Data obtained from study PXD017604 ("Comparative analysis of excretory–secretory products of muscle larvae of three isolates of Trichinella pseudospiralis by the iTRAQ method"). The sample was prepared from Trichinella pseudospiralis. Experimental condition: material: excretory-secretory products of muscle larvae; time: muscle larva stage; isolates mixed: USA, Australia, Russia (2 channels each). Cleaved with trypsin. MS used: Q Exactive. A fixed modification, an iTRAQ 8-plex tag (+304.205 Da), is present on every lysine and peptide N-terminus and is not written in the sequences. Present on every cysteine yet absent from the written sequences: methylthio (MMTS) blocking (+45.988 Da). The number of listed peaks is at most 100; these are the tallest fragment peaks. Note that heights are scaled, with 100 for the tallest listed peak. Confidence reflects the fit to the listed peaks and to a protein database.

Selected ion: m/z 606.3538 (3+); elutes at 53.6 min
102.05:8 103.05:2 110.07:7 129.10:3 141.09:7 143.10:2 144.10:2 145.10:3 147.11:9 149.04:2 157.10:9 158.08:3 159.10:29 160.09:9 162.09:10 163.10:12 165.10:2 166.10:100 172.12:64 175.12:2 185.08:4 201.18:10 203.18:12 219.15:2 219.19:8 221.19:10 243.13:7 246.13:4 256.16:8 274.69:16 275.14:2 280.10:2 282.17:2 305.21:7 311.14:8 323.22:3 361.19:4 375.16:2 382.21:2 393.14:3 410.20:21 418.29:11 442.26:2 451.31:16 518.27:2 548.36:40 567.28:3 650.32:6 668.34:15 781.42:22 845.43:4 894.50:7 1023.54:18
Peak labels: y_1 451.31; y_2 548.36; y_2^2+ 274.69; b_1 418.29; b_2 567.28; b_3 668.34; b_4 781.42; b_5 894.50; b_6 1023.54; b_3-18 650.32; imm(E) 102.05; whole tag 305.21
Best hit: ICTLLEFVPK
Est. probability: 99%
Could also be: none
Intensity explained: 30%; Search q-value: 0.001; From protein: Prostasin (Prss8, A0A0V1EDE7); Species: Trichinella pseudospiralis; Neutral mass: 1816.040 Da